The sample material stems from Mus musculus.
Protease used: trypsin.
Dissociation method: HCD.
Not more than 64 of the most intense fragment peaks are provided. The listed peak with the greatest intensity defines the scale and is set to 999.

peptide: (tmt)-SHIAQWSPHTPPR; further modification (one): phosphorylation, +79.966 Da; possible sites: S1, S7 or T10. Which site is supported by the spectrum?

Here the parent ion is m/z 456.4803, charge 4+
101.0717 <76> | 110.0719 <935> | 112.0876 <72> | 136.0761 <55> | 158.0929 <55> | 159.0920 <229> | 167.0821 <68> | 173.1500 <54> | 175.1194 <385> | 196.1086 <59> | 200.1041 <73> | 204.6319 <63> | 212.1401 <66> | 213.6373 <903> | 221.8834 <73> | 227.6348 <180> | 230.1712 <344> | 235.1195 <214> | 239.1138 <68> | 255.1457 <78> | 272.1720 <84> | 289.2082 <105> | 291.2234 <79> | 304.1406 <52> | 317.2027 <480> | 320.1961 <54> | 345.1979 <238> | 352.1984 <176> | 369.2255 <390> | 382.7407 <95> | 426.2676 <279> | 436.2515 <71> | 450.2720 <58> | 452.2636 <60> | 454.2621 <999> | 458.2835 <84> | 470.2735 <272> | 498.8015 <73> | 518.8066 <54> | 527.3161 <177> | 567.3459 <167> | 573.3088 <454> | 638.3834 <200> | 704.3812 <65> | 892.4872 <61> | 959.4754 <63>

The evidence from y4 at 470.2735 and y6 at 704.3812 fits S7 and not T10. With the modification on S7 there is a fit to b1 at 317.2027, b2 at 454.2621 and b4 at 638.3834; with it on S1 there is not. Assigned site S7: (tmt)-SHIAQWS(ph)PHTPPR.

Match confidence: firm
Peak annotations: b2 = 454.2621; immonium H = 110.0719; b1 = 317.2027; y3 = 369.2255; y1 = 175.1194; cleaved tag = 230.1712; a2 = 426.2676; y4 = 470.2735; immonium W = 159.0920; internal PH = 235.1195; b4 = 638.3834; b2++ = 227.6348; y3-NH3 = 352.1984; b3 = 567.3459; a1 = 289.2082; y2 = 272.1720; y2-NH3 = 255.1457; immonium Q = 101.0717; internal AQ = 200.1041; immonium R-NH3 = 112.0876; b2-H2O = 436.2515; internal HT = 239.1138; y6 = 704.3812; y4-H2O = 452.2636; y1-NH3 = 158.0929